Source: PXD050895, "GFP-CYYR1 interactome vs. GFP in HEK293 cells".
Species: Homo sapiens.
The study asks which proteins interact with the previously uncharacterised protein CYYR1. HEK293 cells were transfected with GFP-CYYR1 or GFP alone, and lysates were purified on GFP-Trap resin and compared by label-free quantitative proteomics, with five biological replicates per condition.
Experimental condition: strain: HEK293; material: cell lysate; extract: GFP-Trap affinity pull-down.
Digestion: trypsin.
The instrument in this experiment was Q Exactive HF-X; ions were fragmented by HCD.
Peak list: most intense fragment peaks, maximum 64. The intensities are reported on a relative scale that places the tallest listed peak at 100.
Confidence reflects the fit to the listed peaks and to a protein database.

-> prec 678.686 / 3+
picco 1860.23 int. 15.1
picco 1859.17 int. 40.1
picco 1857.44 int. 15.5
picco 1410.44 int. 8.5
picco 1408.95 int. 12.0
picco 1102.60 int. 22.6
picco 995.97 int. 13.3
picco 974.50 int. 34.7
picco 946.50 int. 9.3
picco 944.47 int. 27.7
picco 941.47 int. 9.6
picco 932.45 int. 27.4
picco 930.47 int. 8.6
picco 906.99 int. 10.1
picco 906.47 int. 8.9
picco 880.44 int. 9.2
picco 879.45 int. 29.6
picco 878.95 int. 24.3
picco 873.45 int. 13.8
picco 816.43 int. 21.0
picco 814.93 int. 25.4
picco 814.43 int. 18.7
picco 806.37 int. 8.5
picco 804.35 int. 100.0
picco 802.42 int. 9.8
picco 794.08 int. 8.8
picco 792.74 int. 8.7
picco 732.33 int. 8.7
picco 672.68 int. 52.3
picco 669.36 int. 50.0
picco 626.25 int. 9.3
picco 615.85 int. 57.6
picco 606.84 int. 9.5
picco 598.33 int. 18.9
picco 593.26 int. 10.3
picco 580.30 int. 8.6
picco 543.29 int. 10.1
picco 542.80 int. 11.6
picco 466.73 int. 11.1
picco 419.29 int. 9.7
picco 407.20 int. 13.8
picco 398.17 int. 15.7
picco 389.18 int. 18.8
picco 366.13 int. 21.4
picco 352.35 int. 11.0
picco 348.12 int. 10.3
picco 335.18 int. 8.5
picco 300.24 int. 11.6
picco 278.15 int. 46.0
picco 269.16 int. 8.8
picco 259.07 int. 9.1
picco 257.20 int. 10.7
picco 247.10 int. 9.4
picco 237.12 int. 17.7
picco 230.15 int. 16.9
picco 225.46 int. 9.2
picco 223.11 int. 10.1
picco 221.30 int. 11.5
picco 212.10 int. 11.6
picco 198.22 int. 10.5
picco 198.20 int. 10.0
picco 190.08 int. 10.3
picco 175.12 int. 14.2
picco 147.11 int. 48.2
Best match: RELAAGAFGTKKPNADEMK (confidence 0.99)
Calculated mass: 2033.0364 Da
Matched intensity: 67%
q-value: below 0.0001
From protein: Helicase-like transcription factor (HLTF, Q14527)
Position in protein: 978-996
Protein's organism: Homo sapiens
Matched peaks: y1 = 147.11, int(PN) = 212.10, int(TK) = 230.15, int(KK) = 257.20, y2 = 278.15, b7^2 = 335.18, y3-H2O = 389.18, int(PNAD) = 398.17, y3 = 407.20, y8^2 = 466.73, b11-H2O^2 = 542.80, b11-NH3^2 = 543.29, y5 = 593.26, b6 = 598.33, b12-H2O^2 = 606.84, b12^2 = 615.85, b7 = 669.36, prec-H2O^3 = 672.68, y7 = 804.35, b16^2 = 814.43, b16^2 M+1 = 814.93, b8 = 816.43, b9 = 873.45, b17^2 = 878.95, b17^2 M+1 = 879.45, y18-H2O^2 = 930.47, y8 = 932.45, b18^2 = 944.47, a10 = 946.50, b10 = 974.50, b11 = 1102.60